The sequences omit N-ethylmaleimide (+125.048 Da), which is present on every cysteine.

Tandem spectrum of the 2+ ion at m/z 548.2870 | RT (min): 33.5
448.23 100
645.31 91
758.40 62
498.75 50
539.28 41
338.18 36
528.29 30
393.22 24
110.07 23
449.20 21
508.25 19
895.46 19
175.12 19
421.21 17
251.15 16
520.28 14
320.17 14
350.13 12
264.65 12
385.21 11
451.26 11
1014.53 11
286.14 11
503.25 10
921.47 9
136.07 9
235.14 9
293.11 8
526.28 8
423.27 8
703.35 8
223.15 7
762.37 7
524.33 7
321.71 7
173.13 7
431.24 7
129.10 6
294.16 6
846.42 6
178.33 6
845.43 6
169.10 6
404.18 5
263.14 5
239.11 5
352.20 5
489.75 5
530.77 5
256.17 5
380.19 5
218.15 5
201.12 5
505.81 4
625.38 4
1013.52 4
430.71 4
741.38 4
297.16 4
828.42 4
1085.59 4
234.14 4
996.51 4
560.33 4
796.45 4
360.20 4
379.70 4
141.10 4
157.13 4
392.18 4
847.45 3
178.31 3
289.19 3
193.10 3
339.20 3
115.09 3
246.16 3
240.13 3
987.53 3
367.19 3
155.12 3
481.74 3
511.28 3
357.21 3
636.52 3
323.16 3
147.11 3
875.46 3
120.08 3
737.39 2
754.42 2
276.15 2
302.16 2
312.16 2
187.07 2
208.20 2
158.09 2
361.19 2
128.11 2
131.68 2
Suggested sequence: VTHLHDFAR
Certainty: 99%
Other contenders: n/a
PTMs: none
Theoretical neutral mass: 1094.5621 Da
Bond coverage: 8 of 8
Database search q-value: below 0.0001
Precursor neutral mass: 1094.559 Da
Stretches of unproven order: none
Assigned peaks: [(110.07, "immonium H"), (120.08, "immonium F"), (158.09, "y1-NH3"), (173.13, "a2"), (175.12, "y1"), (201.12, "b2"), (223.15, "int HL-CO"), (239.11, "int TH"), (246.16, "y2"), (251.15, "int HL"), (320.17, "b3-H2O"), (323.16, "y5++"), (338.18, "b3"), (352.20, "int THL"), (379.70, "y6++"), (393.22, "y3"), (423.27, "a4"), (448.23, "y7++"), (451.26, "b4"), (489.75, "y8-H2O++"), (498.75, "y8++"), (508.25, "y4"), (539.28, "parent-H2O++"), (645.31, "y5"), (703.35, "b6"), (741.38, "y6-NH3"), (758.40, "y6"), (895.46, "y7"), (921.47, "b8"), (996.51, "y8")]

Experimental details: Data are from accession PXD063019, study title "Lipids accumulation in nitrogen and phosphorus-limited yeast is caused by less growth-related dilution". Organisms in this study: Yarrowia lipolytica and Rhodotorula toruloides. The sample: strain: IFO0880; material: cells; method: label-free data-dependent acquisition, Orbitrap Fusion Lumos. Digestion: trypsin. The technique used to fragment the peptides was HCD.